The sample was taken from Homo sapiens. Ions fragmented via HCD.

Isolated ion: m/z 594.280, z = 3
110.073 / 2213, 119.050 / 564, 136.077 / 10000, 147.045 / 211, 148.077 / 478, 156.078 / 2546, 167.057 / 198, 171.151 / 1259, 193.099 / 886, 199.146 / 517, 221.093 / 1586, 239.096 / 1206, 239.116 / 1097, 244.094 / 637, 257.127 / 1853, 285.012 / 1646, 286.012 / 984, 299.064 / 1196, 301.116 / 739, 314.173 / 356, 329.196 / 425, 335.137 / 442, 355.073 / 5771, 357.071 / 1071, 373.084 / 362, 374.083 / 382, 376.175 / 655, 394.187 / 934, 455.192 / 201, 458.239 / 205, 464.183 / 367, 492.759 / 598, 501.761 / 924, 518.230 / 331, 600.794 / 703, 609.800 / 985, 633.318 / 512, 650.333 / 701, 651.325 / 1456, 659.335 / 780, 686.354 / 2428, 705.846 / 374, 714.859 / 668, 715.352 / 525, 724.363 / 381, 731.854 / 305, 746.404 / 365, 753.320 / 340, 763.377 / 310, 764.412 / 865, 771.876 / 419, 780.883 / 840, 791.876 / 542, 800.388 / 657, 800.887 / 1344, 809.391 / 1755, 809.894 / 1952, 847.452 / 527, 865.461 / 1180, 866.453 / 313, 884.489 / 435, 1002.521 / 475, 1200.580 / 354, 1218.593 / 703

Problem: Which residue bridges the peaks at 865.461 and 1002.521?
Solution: The interval measures 137.060 and matches histidine (H), residue mass 137.059.

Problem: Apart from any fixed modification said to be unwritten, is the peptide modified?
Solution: Yep: deamidation on Q4.

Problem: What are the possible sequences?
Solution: YGNQ(+0.98)VSEHTLGTVHTH (85%); alternatively YGN(+0.98)QVSEHTLGTVHTH (5%)
Positional isomers that this scan does not fully resolve.

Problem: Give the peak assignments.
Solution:
110.07: Imm-H
136.08: Imm-Y
156.08: y(1)
193.10: a(2)
221.09: b(2)
239.12: y(2)-18
244.09: int. NQ(+0.98)
257.13: y(2)
301.12: int. GNQ(+0.98)
335.14: b(3)
376.18: y(3)-18
394.19: y(3)
455.19: int. SEHT
464.18: b(4)
492.76: y(9)-18(2+)
501.76: y(9)(2+)
600.79: y(11)-18(2+)
609.80: y(11)(2+)
633.32: y(6)-18
650.33: y(12)-18(2+)
651.33: y(6)
659.34: y(12)(2+)
714.86: y(13)-18(2+)
715.35: y(13)-17(2+)
746.40: y(7)-18
764.41: y(7)
771.88: y(14)-18(2+)
780.88: y(14)(2+)
800.39: y(15)-18(2+)
809.39: y(15)(2+)
809.89: y(15)(2+) isotope
847.45: y(8)-18
865.46: y(8)
1002.52: y(9)
1200.58: y(11)-18
1218.59: y(11)

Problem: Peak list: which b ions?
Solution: b2, b3 and b4.

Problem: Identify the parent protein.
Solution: Amine oxidase [copper-containing] 3 (AOC3, Q16853), residues 507 to 522.

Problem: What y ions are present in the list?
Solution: y1, y2, y3, y6, y7, y8, y9, y11, y12, y14 and y15.